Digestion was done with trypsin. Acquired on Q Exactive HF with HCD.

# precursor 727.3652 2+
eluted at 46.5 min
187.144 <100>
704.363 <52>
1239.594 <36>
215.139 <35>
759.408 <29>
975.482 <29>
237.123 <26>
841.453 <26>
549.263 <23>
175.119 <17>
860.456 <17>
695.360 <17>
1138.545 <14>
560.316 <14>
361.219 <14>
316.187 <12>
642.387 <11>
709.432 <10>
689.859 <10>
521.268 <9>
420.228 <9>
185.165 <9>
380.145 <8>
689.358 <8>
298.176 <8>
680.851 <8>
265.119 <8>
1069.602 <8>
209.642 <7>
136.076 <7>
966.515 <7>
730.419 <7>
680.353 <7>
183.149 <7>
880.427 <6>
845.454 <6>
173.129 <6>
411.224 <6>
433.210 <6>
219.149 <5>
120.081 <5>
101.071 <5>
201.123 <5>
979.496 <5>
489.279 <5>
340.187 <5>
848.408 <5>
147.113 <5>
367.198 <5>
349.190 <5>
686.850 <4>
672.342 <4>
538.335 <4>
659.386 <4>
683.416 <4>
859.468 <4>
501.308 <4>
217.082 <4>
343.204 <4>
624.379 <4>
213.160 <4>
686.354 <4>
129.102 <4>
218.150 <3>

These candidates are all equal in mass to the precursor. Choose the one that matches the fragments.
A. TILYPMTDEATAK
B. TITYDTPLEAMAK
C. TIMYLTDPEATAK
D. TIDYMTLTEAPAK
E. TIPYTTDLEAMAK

TITYDTPLEAMAK, labeled B. Compare the matched b and y ions: 4 for A, 11 for B, 4 for C, 4 for D and 8 for E.

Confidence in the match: 0.99
Fragment assignments: y1 (147.113), y2 (218.150), y3 (349.190), y4 (420.228), y7 (759.408), y8 (860.456), y9 (975.482), y10 (1138.545), y11 (1239.594), b2 (215.139), b3 (316.187), y1-H2O (129.102), y2-NH3 (201.123), b3-H2O (298.176), a2 (187.144), internal DT (217.082), internal TY-CO (237.123), internal TY (265.119), internal PLE (340.187), internal TYD (380.145), internal PLEA (411.224), immonium Y (136.076)